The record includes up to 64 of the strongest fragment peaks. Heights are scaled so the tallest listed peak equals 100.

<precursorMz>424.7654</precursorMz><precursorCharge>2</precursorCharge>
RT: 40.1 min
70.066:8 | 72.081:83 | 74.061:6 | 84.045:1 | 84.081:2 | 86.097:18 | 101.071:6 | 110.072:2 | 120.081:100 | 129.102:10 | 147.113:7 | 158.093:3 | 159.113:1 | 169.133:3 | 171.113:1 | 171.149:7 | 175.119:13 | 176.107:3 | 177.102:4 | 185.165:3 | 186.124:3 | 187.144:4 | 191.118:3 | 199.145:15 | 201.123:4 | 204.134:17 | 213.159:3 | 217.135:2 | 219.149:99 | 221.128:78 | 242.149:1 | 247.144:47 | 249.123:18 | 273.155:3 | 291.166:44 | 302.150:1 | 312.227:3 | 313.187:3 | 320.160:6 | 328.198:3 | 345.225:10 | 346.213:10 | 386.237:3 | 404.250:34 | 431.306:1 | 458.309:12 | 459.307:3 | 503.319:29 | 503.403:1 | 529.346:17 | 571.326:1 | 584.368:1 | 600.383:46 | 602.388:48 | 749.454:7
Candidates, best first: {"VFVVLSGK": 0.99}
Mods: none | Elemental formula: C41H69N9O10 | Calculated mass: 847.5167 Da | Precursor error: -0.6 ppm | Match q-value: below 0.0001 | Precursor neutral mass: 847.516 Da | Residues whose order the peaks leave open: none
Fragment annotation:
m/z 72.081: imm(V)
m/z 84.081: imm(K-NH3)
m/z 86.097: imm(L/I)
m/z 120.081: imm(F)
m/z 129.102: y1-H2O
m/z 147.113: y1
m/z 171.149: internal-VV-CO
m/z 185.165: internal-VL-CO
m/z 186.124: y2-H2O
m/z 199.145: internal-VV
m/z 201.123: internal-LS
m/z 204.134: y2
m/z 213.159: internal-VL
m/z 219.149: a2
m/z 247.144: b2
m/z 273.155: y3-H2O
m/z 291.166: y3
m/z 312.227: internal-VVL
m/z 328.198: b3-H2O
m/z 346.213: b3
m/z 386.237: y4-H2O
m/z 404.250: y4
m/z 503.319: y5
m/z 602.388: y6
m/z 749.454: y7
Probable second peptide in the scan: TFAAIGIR/2 at m/z 424.75, with y1 175.119, b2 249.123, b3 320.160, y3 345.225, y4 458.309, y5 529.346, y6 600.383

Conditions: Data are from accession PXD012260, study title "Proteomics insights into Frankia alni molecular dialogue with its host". The biological material was derived from Frankia alni ACN14a. Sample details: strain: ACN14a. Digestion was done with trypsin. Instrument: Q Exactive.